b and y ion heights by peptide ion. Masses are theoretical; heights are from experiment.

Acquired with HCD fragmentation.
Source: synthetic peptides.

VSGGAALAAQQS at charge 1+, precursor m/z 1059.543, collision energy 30
106.050  16 y(1)
187.108  32 b(2)
234.108  435 y(2)
301.151  48 b(4)
362.167  290 y(3)
372.188  226 b(5)
433.204  129 y(4)
443.225  854 b(6)
504.241  193 y(5)
556.309  935 b(7)
617.325  193 y(6)
627.346  999 b(8)
688.362  64 y(7)
698.383  580 b(9)
826.442  290 b(10)
873.442  48 y(10)
954.500  129 b(11)

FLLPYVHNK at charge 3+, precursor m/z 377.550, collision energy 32
147.113  360 y(1)
199.611  30 y(3)^2
261.160  889 b(2)
330.677  50 y(5)^2
379.203  999 y(6)^2
398.215  759 y(3)
497.283  529 y(4)
660.346  739 y(5)
757.399  539 y(6)

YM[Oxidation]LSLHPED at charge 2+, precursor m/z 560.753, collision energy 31
134.045  30 y(1)
263.087  70 y(2)
311.106  629 b(2)
360.140  969 y(3)
381.186  20 b(6)^2
424.190  90 b(3)
494.234  20 b(8)^2
497.199  230 y(4)
511.222  50 b(4)
610.283  80 y(5)
624.306  20 b(5)
697.315  430 y(6)
761.365  70 b(6)
810.399  999 y(7)
957.435  240 y(8)